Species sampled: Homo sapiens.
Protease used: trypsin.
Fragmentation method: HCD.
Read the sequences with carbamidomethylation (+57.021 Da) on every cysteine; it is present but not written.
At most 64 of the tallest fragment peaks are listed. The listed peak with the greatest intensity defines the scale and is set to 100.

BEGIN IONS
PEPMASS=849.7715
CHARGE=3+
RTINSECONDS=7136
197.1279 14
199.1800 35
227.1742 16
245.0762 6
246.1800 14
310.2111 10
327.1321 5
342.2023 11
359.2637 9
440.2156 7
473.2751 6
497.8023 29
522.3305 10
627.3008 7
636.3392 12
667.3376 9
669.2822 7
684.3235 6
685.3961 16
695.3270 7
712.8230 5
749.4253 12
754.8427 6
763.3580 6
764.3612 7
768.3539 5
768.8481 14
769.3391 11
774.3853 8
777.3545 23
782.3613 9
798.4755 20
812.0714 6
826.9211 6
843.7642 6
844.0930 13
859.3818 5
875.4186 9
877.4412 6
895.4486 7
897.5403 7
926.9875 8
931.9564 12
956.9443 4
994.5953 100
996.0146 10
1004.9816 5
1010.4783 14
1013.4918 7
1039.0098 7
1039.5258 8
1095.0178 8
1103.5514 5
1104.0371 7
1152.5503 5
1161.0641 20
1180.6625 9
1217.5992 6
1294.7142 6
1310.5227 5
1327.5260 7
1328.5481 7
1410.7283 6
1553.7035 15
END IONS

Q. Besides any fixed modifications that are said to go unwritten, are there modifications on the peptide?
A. Nope.

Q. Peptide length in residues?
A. 22 residues.

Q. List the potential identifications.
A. ILDESHSIDKDNGEPVIYYLVK
Estimated confidence: 99%
Next best: n/a

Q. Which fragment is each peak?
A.
994.5953 → y8+
199.1800 → a2+
497.8023 → y8++
777.3545 → b14++
1161.0641 → y20++
798.4755 → y6+
685.3961 → y5+
227.1742 → b2+
1553.7035 → b14+
246.1800 → y2+
1010.4783 → b9+
197.1279 → internal PV
768.8481 → b14-NH3++
844.0930 → precursor-NH3+++
636.3392 → internal PVIYY
749.4253 → internal PVIYYL
931.9564 → b17++
342.2023 → b3+
522.3305 → y4+
310.2111 → internal PVI
782.3613 → b7+
359.2637 → y3+
667.3376 → a6+
875.4186 → b16++
1180.6625 → y10+
926.9875 → y16++
1095.0178 → b19++
440.2156 → internal IYY
695.3270 → b6+
1013.4918 → b18++
895.4486 → b8+
897.5403 → y7+
764.3612 → b7-H2O+
627.3008 → b11++
1294.7142 → y11+
877.4412 → b8-H2O+
473.2751 → internal PVIY
245.0762 → internal DE
826.9211 → y14++
812.0714 → y21+++
684.3235 → b12++
1217.5992 → y21++
843.7642 → precursor-H2O+++
327.1321 → internal YY
768.3539 → b14-H2O++
1152.5503 → y20-NH3++
712.8230 → b13++
1103.5514 → y19++
1004.9816 → b18-NH3++